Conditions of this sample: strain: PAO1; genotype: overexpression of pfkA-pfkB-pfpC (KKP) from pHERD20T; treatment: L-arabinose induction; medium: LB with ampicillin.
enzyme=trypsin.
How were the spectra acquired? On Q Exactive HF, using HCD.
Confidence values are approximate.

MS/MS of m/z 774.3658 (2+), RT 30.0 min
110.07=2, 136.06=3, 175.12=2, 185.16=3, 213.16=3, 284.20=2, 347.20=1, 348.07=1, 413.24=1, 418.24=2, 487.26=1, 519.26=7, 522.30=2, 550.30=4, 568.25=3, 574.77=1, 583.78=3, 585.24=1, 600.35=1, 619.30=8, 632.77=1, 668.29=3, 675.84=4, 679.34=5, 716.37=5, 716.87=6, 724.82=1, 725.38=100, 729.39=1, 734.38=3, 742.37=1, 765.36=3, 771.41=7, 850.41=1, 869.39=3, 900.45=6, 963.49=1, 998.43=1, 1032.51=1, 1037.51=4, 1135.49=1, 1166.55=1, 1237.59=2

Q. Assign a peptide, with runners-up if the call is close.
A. {"VLAEHEGNIS(ph)ATAR": "99%"}

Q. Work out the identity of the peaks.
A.
immonium H 110.07
y1 175.12
a2 185.16
b2 213.16
b3 284.20
y3 347.20
b4 413.24
y4 418.24
y5-98 487.26
y10-98(2+) 519.26
a5 522.30
b5 550.30
y10(2+) 568.25
y11-98(2+) 583.78
y5 585.24
y6-98 600.35
y12-98(2+) 619.30
y11(2+) 632.77
y12(2+) 668.29
y13-98(2+) 675.84
b6 679.34
parent-98(2+) 725.38
parent-18(2+) 765.36
y8-98 771.41
b8 850.41
y8 869.39
y9-98 900.45
b9 963.49
y9 998.43
b10-98 1032.51
y10-98 1037.51
y10 1135.49
y11-98 1166.55
y12-98 1237.59

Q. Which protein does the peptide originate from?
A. RoxR (roxR, Q9HVS8), residues 153 to 166.

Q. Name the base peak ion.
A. mz=725.38; ion=parent-98(2+); description=the whole peptide after loss of phosphoric acid

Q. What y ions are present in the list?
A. y1, y3, y4, y5, y8, y9, y10, y11 and y12.